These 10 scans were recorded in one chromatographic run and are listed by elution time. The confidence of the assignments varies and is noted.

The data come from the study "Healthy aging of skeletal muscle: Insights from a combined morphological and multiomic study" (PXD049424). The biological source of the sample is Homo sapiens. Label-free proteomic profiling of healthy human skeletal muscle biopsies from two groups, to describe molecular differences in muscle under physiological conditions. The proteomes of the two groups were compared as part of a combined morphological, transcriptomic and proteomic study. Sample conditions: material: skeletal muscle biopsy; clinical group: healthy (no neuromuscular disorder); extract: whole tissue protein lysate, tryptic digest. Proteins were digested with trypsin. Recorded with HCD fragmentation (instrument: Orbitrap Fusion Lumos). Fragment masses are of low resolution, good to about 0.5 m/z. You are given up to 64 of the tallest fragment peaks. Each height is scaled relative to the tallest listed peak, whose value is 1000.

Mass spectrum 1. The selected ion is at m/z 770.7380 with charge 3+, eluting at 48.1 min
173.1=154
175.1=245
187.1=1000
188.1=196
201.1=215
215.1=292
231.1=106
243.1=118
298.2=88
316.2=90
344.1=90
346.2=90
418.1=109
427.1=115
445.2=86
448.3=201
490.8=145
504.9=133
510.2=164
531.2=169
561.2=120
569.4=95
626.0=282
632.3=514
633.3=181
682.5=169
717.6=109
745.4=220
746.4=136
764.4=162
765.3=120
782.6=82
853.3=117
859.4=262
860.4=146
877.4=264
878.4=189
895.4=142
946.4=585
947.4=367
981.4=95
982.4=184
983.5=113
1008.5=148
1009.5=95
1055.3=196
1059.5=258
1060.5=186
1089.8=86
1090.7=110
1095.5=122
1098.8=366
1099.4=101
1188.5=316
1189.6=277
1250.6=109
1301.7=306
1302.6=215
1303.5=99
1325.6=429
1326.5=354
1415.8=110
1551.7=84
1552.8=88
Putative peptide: ISDAENKHILELSN(deam)LTIQDR
Est. probability: 75%
Could also be: ISDAENKHILELSNLTIQDR isolated at M+1 (confidence 10%); something else (confidence 15%)
Fragment assignments under the best match: y1 (175.1); y3 (418.1); y4 (531.2); y5 (632.3); y6 (745.4); y7 (860.4); y9 (1060.5); y12 (1415.8); y13 (1552.8); y19++ (1098.8); b2 (201.1); b3 (316.2); b8 (895.4); b8++ (448.3); b9 (1008.5); b9++ (504.9); b11 (1250.6); b11++ (626.0); b12++ (682.5); b3-H2O (298.2); b8-H2O (877.4); b19-H2O++ (1059.5); a2 (173.1); b10++ or y14+++ (561.2); y5 isotope (633.3); y6 isotope (746.4); b9 isotope (1009.5)

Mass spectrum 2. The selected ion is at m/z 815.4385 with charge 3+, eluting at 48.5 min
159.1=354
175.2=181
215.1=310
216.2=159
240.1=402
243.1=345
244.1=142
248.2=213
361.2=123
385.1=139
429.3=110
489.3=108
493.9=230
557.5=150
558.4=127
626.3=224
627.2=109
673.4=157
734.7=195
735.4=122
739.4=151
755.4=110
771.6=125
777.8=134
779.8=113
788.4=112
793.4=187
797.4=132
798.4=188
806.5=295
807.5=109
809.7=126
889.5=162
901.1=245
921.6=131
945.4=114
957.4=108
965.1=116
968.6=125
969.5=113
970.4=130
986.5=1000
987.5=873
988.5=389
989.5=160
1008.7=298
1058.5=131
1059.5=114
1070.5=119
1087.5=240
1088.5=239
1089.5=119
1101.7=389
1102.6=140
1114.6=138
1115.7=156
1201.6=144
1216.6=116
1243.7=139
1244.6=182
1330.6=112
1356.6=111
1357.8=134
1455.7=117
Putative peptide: IEWSKN(deam)ETVIEKPTDALQITK
Est. probability: 75%
Could also be: something else (confidence 25%)
Fragment assignments: y2 (248.2); y3 (361.2); y4 (489.3); y6 (673.4); y7 (788.4); y8 (889.5); y9 (986.5); y9++ (493.9); y10 (1114.6); y11 (1243.7); y12 (1356.6); y13 (1455.7); y16++ (901.1); y17++ (965.1); y18++ (1008.7); y19++ (1101.7); b2 (243.1); b3 (429.3); b10 (1201.6); b11 (1330.6); y9-H2O (968.6); b5-H2O (626.3); b9-H2O (1070.5); a2 (215.1); precursor-H2O+++ (809.7); imm(W) (159.1); b5-H2O isotope (627.2)

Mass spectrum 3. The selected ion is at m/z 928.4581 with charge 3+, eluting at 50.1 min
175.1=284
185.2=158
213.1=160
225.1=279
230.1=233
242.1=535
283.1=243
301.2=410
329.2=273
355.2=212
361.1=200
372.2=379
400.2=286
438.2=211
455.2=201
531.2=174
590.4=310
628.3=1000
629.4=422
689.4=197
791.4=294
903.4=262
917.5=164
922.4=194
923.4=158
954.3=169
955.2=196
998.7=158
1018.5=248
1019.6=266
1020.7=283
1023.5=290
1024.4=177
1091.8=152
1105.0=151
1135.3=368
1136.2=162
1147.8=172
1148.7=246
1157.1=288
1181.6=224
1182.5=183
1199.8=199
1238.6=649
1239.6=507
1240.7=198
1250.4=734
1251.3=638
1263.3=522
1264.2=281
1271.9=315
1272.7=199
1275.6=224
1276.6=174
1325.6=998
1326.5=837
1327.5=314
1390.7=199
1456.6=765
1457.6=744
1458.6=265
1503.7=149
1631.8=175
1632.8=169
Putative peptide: LQTESGEYSRQ(deam)LDEKDTLVSQLSR
Est. probability: 60%
Could also be: LQTESGEYSRQLDEKDTLVSQLSR isolated at M+1 (confidence 30%)
Fragment assignments under the best match: y1 (175.1); y5 (590.4); y6 (689.4); y8 (903.4); y9 (1018.5); y11 (1275.6); y12 (1390.7); y13 (1503.7); y22++ (1271.9); b2 (242.1); y20-H2O++ (1147.8); b2-NH3 (225.1); b4-NH3 (455.2); a5 (531.2); precursor-H2O+++ (922.4); y11 isotope (1276.6)

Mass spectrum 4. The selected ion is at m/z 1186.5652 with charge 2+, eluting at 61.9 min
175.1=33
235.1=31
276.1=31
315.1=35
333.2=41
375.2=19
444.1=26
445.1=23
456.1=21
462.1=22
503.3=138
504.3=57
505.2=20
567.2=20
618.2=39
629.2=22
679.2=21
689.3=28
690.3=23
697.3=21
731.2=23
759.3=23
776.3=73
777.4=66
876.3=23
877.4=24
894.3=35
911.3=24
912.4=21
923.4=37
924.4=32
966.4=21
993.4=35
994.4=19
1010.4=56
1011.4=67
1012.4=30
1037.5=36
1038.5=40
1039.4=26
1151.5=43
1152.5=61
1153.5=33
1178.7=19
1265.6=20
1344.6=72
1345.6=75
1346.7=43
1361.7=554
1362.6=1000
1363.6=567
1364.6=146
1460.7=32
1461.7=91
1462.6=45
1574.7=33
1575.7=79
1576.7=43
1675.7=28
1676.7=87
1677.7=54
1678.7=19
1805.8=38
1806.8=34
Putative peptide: YAFGQETNVPLNN(deam)FSADQVTR
Est. probability: 45%
Could also be: YAFGQETNVPLN(deam)NFSADQVTR (confidence 35%); YAFGQETNVPLNNFSADQ(deam)VTR (confidence 5%)
Fragment assignments under the best match: y1 (175.1); y2 (276.1); y3 (375.2); y4 (503.3); y5 (618.2); y6 (689.3); y7 (776.3); y8 (923.4); y9 (1038.5); y10 (1152.5); y11 (1265.6); y12 (1362.6); y13 (1461.7); y13++ (731.2); y14 (1575.7); y15 (1676.7); y16 (1805.8); b2 (235.1); b5 (567.2); b8 (911.3); b9 (1010.4); y7-NH3 (759.3); y12-H2O (1344.6); y12-NH3 (1345.6); b6-NH3 (679.2); b8-NH3 (894.3); b9-NH3 (993.4); y4 isotope (504.3); b9-NH3 isotope (994.4); y9 isotope (1039.4); y10 isotope (1153.5); y12-NH3 isotope (1346.7); y12 isotope (1363.6); y13 isotope (1462.6); y14 isotope (1576.7); y15 isotope (1677.7); y16 isotope (1806.8)

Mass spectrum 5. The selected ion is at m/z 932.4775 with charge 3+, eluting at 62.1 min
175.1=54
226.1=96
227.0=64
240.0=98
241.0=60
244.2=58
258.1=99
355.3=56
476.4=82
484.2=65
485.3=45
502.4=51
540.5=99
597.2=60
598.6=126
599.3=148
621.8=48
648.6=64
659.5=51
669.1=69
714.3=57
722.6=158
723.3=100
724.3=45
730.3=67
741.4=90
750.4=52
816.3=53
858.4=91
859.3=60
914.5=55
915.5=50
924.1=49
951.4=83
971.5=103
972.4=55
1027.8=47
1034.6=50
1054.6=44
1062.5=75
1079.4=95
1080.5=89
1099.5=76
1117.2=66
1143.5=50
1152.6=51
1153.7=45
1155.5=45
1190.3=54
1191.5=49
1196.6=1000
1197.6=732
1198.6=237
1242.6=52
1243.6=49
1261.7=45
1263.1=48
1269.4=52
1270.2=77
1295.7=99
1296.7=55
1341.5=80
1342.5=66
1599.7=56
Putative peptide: EQPEKEPELQ(deam)QYVPQLQNNTILR
Est. probability: 35%
Could also be: EQPEKEPELQQ(deam)YVPQLQNNTILR (confidence 30%); EQPEKEPELQQYVPQLQNNTILR isolated at M+1 (confidence 15%); EQPEKEPELQQYVPQLQ(deam)NNTILR (confidence 10%); something else (confidence 10%)
Fragment assignments under the best match: y1 (175.1); y4 (502.4); y7 (858.4); y8 (971.5); y9 (1099.5); y10 (1196.6); y10++ (598.6); y11 (1295.7); y11++ (648.6); b2 (258.1); b6 (741.4); b9++ (540.5); b13 (1599.7); b2-H2O (240.0); b9-H2O (1062.5); y7 isotope (859.3); y8 isotope (972.4); y10 isotope (1197.6); y11 isotope (1296.7)

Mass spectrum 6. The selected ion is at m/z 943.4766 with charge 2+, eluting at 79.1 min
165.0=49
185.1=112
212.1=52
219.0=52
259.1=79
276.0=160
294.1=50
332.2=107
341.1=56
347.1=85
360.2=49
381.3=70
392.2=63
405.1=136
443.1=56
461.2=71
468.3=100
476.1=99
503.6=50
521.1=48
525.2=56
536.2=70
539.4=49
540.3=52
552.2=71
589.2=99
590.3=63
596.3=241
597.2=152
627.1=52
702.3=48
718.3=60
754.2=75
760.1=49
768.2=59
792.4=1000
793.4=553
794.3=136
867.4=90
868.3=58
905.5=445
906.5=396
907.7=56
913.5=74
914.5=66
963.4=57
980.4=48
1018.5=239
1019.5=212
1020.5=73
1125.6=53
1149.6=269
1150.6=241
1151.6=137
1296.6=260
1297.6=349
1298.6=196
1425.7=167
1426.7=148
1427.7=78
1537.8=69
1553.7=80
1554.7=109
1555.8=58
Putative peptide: LAM(ox)Q(deam)EFMILPVGASSFK
Est. probability: 45%
Could also be: LAM(ox)QEFMILPVGASSFK isolated at M+1 (confidence 10%); something else (confidence 45%)
Fragment assignments under the best match: y2 (294.1); y3 (381.3); y4 (468.3); y5 (539.4); y6 (596.3); y8 (792.4); y9 (905.5); y10 (1018.5); y11 (1149.6); y12 (1296.6); y13 (1425.7); y14 (1554.7); b2 (185.1); b3 (332.2); b4 (461.2); b7 (868.3); y2-H2O (276.0); y14-NH3 (1537.8); b4-H2O (443.1); b8-H2O (963.4); y8 isotope (793.4); y11 isotope (1150.6); y13 isotope (1426.7); y14 isotope (1555.8)

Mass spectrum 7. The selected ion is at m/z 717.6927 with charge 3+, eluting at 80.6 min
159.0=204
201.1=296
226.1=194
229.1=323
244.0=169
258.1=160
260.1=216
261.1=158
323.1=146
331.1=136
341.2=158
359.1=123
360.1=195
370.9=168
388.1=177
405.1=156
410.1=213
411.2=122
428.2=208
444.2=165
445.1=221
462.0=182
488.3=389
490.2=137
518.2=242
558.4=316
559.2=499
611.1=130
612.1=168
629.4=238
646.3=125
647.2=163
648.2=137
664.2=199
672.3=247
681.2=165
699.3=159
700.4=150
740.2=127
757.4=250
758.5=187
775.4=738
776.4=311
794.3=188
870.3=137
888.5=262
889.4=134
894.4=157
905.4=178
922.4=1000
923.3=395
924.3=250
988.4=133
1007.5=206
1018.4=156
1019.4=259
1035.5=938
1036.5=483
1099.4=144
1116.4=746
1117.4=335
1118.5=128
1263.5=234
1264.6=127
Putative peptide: KIEFEQFLPMMQAISN(-nh3)NK
Est. probability: 55%
Could also be: KIEFEQFLPMMQAISNN(-nh3)K (confidence 20%); something else (confidence 25%)
Fragment assignments under the best match: y2 (261.1); y4 (445.1); y5 (558.4); y6 (629.4); y7 (757.4); y8 (888.5); y9 (1019.4); y10 (1116.4); y10++ (559.2); b4 (518.2); b5 (647.2); b6 (775.4); b6++ (388.1); b7 (922.4); b7++ (462.0); b8 (1035.5); b10 (1263.5); y8-H2O (870.3); y10-NH3 (1099.4); b8-NH3 (1018.4); a7 (894.4); a8 (1007.5); b6 isotope (776.4); y8 isotope (889.4); b7 isotope (923.3); b8 isotope (1036.5); y10 isotope (1117.4); b10 isotope (1264.6)

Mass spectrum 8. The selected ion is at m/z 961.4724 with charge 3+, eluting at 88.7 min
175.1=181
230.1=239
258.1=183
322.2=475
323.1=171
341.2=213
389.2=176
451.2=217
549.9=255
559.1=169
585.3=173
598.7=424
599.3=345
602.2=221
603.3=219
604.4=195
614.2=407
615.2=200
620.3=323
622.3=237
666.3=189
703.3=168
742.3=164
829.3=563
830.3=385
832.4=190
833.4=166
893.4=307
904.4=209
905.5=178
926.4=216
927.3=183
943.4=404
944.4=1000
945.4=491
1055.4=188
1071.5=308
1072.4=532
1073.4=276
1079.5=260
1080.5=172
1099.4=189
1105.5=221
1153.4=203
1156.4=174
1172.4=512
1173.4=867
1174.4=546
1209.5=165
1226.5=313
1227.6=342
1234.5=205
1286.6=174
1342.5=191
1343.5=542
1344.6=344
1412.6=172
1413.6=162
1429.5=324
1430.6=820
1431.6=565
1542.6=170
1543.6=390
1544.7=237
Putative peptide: ASFTNVTETQFIISGLTQN(deam)SQYEFR
Est. probability: 65%
Could also be: ASFTNVTETQFIISGLTQ(deam)NSQYEFR (confidence 15%); ASFTNVTETQFIISGLTQNSQ(deam)YEFR (confidence 10%); something else (confidence 10%)
Fragment assignments under the best match: y1 (175.1); y2 (322.2); y3 (451.2); y4 (614.2); y5 (742.3); y6 (829.3); y7 (944.4); y8 (1072.4); y9 (1173.4); y10 (1286.6); y11 (1343.5); y12 (1430.6); y13 (1543.6); b6 (620.3); b10 (1079.5); b11 (1226.5); y7-H2O (926.4); y8-NH3 (1055.4); y9-NH3 (1156.4); y12-H2O (1412.6); b4-H2O (389.2); b6-H2O (602.2); b7-H2O (703.3); b8-H2O (832.4); b11-NH3 (1209.5); y4 isotope (615.2); y6 isotope (830.3); y7 isotope (945.4); y8 isotope (1073.4); b10 isotope (1080.5); y9 isotope (1174.4); y11 isotope (1344.6); y12-H2O isotope (1413.6); y12 isotope (1431.6); y13 isotope (1544.7)

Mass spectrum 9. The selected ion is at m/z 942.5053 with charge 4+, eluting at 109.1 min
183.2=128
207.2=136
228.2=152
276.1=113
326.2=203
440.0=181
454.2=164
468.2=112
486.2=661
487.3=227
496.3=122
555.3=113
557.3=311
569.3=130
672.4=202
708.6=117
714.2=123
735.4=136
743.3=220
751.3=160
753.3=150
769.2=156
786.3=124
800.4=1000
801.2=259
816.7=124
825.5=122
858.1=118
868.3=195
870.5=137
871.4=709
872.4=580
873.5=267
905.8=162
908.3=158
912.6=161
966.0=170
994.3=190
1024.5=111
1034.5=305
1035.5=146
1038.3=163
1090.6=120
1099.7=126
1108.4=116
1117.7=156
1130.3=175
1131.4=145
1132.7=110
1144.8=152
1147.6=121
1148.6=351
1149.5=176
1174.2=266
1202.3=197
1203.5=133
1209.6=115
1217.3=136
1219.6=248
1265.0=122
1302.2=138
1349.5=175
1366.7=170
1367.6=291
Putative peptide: DPLNETVVGLYQKSSLKLLSTLFANYAGADAPIEK isolated at M+1
Est. probability: 85%
Could also be: something else (confidence 15%)
Fragment assignments: y2 (276.1); y4 (486.2); y5 (557.3); y6 (672.4); y7 (743.3); y8 (800.4); y9 (871.4); y10 (1034.5); y11 (1148.6); y12 (1219.6); b3 (326.2); b5 (569.3); y4-H2O (468.2); b7-H2O (751.3); y13 or b25++ (1366.7); y4 isotope (487.3); y8 isotope (801.2); y10 isotope (1035.5); y11 isotope (1149.5)

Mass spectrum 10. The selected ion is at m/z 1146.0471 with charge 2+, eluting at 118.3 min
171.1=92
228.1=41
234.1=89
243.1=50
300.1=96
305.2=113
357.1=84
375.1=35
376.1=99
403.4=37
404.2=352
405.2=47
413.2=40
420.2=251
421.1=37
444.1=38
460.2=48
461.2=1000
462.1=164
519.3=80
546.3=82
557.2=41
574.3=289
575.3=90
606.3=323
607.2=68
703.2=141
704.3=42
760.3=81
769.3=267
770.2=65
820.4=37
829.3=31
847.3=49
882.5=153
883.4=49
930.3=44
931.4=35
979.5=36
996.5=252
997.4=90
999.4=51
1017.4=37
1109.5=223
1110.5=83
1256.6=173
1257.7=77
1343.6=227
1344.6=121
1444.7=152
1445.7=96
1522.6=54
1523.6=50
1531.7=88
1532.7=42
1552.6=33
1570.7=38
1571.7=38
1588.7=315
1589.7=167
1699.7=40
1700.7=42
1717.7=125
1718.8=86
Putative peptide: C(pyrocam)FIGLEGSTSFLNLYSVDASK
Est. probability: 70%
Could also be: something else (confidence 30%)
Fragment assignments: y2 (234.1); y3 (305.2); y4 (420.2); y5 (519.3); y6 (606.3); y7 (769.3); y8 (882.5); y9 (996.5); y10 (1109.5); y11 (1256.6); y12 (1343.6); y13 (1444.7); y14 (1531.7); y15 (1588.7); y16 (1717.7); b3 (404.2); b4 (461.2); b5 (574.3); b6 (703.2); b7 (760.3); b8 (847.3); b14 (1522.6); y9-NH3 (979.5); y15-H2O (1570.7); y16-H2O (1699.7); b5-NH3 (557.2); b8-H2O (829.3); b9-H2O (930.3); b10-H2O (1017.4); a3 (376.1); a5 (546.3); b3 isotope (405.2); y4 isotope (421.1); b4 isotope (462.1); b5 isotope (575.3); y6 isotope (607.2); b6 isotope (704.3); y7 isotope (770.2); y8 isotope (883.4); y9 isotope (997.4); y10 isotope (1110.5); y11 isotope (1257.7); y12 isotope (1344.6); y13 isotope (1445.7); b14 isotope (1523.6); y14 isotope (1532.7); y15 isotope (1589.7); y16 isotope (1718.8)